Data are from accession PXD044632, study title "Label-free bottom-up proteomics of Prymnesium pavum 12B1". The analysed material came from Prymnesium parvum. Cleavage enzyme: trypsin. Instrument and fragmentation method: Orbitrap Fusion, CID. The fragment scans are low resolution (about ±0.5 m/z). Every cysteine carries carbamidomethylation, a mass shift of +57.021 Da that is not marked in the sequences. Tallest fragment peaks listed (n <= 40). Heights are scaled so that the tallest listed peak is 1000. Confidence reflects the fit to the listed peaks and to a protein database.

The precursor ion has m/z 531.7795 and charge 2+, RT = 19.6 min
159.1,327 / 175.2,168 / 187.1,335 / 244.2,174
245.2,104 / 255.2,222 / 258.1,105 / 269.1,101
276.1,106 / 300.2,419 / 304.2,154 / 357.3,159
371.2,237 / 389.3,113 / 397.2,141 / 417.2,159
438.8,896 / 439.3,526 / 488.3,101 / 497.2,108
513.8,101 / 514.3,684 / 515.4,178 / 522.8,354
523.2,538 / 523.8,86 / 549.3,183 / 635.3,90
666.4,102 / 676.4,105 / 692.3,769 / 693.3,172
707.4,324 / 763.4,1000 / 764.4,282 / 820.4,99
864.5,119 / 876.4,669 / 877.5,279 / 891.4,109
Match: SVIAGTHSYK [99%]
Modified residues: none | Elemental formula: C47H75N13O15 | Matched intensity: 58% | Cleavages seen: 6 of 9 | Protein's organism: Prymnesium parvum | Order not fixed by the main ion series: T6-H7, S8-K10
Peaks accounted for: 397.2 (y3), 635.3 (y5), 692.3 (y6), 763.4 (y7), 876.4 (y8), 438.8 (y8^2+), 488.3 (y9^2+), 187.1 (b2), 300.2 (b3), 371.2 (b4), 666.4 (b7), 159.1 (a2), 523.2 (precursor-18^2+), 693.3 (y6 M+1), 764.4 (y7 M+1), 877.5 (y8 M+1)